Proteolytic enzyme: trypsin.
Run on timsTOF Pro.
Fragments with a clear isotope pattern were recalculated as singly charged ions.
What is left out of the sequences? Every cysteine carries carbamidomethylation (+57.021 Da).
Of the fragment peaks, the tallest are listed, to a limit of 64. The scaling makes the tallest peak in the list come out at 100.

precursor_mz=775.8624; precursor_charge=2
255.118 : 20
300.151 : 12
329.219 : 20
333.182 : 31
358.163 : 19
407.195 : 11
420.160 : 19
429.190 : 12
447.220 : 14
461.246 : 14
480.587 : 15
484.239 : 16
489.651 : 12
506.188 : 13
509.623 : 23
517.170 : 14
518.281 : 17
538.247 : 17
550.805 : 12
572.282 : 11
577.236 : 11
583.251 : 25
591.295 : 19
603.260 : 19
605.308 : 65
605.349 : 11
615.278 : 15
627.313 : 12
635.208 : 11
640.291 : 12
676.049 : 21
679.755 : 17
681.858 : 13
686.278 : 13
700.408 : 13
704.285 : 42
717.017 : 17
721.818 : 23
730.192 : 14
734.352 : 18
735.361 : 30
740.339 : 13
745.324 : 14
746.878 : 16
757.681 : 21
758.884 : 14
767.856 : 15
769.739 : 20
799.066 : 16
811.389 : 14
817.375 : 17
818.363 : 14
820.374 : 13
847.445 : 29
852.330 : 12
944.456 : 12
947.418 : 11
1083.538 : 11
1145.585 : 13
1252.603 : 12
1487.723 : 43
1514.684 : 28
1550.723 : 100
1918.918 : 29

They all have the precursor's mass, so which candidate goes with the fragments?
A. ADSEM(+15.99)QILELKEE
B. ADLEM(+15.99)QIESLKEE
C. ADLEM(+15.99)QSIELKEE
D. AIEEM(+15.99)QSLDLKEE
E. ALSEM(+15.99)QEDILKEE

Choose B, ADLEM(+15.99)QIESLKEE. The b and y ions that match come to 2 for A, 9 for B, 6 for C, 2 for D and 3 for E.

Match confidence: confident
Peak identities:
m/z 300.151: b3
m/z 429.190: b4
m/z 518.281: y4
m/z 605.308: y5
m/z 640.291: b6-CH4SO
m/z 686.278: b6-H2O
m/z 704.285: b6
m/z 734.352: y6
m/z 740.339: y12(2+)
m/z 817.375: b7
m/z 847.445: y7